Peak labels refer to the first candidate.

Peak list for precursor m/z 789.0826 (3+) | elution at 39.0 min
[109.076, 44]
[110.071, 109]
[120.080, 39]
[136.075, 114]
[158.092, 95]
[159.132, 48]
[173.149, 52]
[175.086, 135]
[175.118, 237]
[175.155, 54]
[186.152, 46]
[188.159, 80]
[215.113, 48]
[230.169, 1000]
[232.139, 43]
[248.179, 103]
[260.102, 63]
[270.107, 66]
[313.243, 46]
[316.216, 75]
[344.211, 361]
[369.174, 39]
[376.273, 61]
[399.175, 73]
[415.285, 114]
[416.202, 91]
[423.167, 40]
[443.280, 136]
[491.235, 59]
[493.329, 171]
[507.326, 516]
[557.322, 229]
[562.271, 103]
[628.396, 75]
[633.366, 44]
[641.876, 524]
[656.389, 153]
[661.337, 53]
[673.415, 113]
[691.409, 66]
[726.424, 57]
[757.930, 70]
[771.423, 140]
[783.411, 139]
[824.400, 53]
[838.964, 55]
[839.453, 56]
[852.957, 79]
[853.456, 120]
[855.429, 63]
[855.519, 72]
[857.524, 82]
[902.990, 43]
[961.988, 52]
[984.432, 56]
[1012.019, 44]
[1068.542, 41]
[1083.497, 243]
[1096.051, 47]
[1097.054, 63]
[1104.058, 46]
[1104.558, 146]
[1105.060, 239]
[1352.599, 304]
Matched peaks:
y1	175.118
y2	232.139
y4	491.235
y5	562.271
y6	661.337
y7	824.400
y8	984.432
y9	1083.497
y12	1352.599
y13++	855.429
y15++	961.988
b1	344.211
b2	443.280
b3	557.322
b4	656.389
b5++	507.326
b8++	641.876
b9++	691.409
b10++	771.423
b11++	852.957
y1-NH3	158.092
y2-NH3	215.113
y3-H2O	416.202
b8-NH3++	633.366
a1	316.216
a2	415.285
a4	628.396
p-NH3+++	783.411
internal-GW(ox)	260.102
internal-PGD	270.107
internal-PGDV	369.174
internal-VC(cam)Y	423.167
Imm-Y	136.075
tag ion	230.169
b11++ isotope	853.456
Peptide candidates:
1) (tmt)-NVNVK(tmt)PGDVC(cam)YVAGW(ox)GR, probability 0.75
Measured neutral mass: 2364.226 Da

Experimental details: The sample was taken from Mus musculus. Sample conditions: material: CD4+ T cell blasts; extract: streptavidin affinity purification; mixed: p110δ-AviTag vs control pull-down, unstimulated vs TCR-stimulated. Proteins were subjected to digestion with trypsin. Measured on Q Exactive Plus (HCD).